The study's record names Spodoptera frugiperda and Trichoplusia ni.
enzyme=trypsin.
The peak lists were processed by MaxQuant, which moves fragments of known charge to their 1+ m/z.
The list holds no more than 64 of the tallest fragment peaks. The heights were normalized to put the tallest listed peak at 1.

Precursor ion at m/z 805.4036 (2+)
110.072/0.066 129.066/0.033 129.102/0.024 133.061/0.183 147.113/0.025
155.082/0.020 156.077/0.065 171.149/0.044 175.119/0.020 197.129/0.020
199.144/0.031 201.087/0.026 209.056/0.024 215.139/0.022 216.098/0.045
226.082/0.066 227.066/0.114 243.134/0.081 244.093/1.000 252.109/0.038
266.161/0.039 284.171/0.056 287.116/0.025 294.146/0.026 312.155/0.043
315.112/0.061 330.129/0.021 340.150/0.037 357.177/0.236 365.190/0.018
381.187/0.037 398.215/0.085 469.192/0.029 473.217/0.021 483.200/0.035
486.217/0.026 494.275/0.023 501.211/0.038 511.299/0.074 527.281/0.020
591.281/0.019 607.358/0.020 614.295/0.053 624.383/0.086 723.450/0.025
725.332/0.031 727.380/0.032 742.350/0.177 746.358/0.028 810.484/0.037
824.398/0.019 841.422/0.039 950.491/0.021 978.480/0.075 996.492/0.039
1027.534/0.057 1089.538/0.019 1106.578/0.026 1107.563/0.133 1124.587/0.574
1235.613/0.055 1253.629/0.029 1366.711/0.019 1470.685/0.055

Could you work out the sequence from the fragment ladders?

The neutral mass is 1608.793 Da for the 2+ precursor at m/z 805.4036.

y series read C-terminus first; origin at water plus a proton (19.018):
y1 147.113: +128.095 = K
y2 284.171: +137.058 = H
y3 398.215: +114.044 = N
y4 511.299: +113.084 = L/I
y5 624.383: +113.084 = L/I
y6 723.450: +99.067 = V
y7 810.484: +87.034 = S
y9 1027.534: +217.050 = a gap (could be C(+57.02) + G, in either order)
y10 1124.587: +97.053 = P
y11 1253.629: +129.042 = E
y12 1366.711: +113.082 = L/I
Delta mass, final y ion to intact peptide (MH+): 243.09 = a gap (could be D + Q, or E + N, or G + W, in either order)

Starting from a proton (1.007), the b series reads from the N-terminus:
b2 244.093: +243.086 = a gap (could be D + Q, or E + N, or G + W, in either order)
b3 357.177: +113.084 = L/I
b4 486.217: +129.040 = E

The steps fix [243.086 Da]LEP[217.050 Da]SVLLNHK, where a mass stands for residues that they leave open. Read L as L or I.

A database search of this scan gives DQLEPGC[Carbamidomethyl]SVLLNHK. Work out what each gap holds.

243.086: DQ, 243.086 by calculation
217.050: GC[Carbamidomethyl], 217.052 by calculation
The whole peptide comes to 1608.793 Da, against 1608.793 measured.

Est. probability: 99%
Matched peaks: imm(H) 110.072, y1-18 129.102, y1 147.113, internal PG 155.082, internal LE-28 215.139, a2 216.098, b2-18 226.082, b2-17 227.066, internal LE 243.134, b2 244.093, internal NH 252.109, y2-18 266.161, y2 284.171, internal PGC[Carbamidomethyl] 315.112, b3-17 340.150, b3 357.177, y3-17 381.187, y3 398.215, b4-17 469.192, b4 486.217, y4-17 494.275, internal PGC[Carbamidomethyl]SV 501.211, y4 511.299, y5-17 607.358, internal PGC[Carbamidomethyl]SVL 614.295, y5 624.383, y6 723.450, y7 810.484, y9 1027.534, y10-18 1106.578, y10-17 1107.563, y10 1124.587, y11-18 1235.613, y11 1253.629, y12 1366.711